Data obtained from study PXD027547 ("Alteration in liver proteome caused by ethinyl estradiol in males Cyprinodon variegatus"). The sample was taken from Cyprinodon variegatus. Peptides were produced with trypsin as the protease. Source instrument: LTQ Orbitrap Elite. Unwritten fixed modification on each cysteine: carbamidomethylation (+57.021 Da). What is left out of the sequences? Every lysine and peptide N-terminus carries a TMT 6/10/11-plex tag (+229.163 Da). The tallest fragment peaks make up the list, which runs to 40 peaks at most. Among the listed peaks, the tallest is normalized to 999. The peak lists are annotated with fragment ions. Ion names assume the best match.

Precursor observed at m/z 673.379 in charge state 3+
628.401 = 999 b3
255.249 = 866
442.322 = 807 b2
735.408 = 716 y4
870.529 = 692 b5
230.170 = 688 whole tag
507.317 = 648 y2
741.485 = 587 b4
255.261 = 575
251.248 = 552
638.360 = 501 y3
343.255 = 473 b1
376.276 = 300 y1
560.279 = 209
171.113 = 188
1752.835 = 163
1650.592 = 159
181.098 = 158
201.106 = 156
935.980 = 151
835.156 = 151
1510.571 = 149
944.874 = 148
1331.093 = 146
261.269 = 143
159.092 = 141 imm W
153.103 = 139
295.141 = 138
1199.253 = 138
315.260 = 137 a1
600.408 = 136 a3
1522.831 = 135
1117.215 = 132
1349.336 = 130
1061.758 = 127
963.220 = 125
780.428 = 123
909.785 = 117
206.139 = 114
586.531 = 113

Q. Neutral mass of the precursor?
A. The neutral mass is 2017.115 Da, from (m/z − 1.00728) × 3.

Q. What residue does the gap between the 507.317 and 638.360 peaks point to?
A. Here the gap is 131.043, a match for methionine (M) with its residue mass of 131.040.

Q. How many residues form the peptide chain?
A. It contains 13 residues.

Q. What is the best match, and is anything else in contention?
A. LVWLETPTNPMMK
Certainty: confident, 99%

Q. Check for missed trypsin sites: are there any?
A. No missed sites.

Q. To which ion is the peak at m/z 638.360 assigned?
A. mz=638.360; ion=y3; description=the last 3 residues (MMK), charge 1+

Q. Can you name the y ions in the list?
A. y1, y2, y3 and y4.